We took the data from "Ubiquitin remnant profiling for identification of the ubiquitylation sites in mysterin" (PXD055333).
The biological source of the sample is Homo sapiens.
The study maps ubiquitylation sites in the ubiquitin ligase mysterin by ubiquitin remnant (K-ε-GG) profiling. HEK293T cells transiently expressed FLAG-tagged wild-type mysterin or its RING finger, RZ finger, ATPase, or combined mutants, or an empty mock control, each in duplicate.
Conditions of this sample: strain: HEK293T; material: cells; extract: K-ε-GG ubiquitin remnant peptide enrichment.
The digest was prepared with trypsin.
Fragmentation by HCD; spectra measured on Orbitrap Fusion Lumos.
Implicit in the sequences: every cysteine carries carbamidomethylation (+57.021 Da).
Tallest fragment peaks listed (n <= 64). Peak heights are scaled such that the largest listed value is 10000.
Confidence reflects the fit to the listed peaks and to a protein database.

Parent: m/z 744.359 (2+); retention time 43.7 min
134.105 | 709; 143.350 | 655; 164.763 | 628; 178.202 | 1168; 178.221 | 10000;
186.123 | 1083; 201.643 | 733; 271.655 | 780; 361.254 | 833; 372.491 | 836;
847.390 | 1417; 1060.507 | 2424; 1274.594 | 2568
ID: NVDVNVK[GG]DEEGR [very likely, 90%]
Mods: a diglycine remnant of ubiquitin on K7
Chemical formula: C59H98N20O25
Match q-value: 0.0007
From protein: Acyl-CoA-binding domain-containing protein 6 (ACBD6, Q9BR61)
Order taken from the database: N1-V2, D3-V4, N5-V6, K7-R12
Fragment ions:
ion	m/z
a2	186.123
y6	847.390
y8	1060.507
y10	1274.594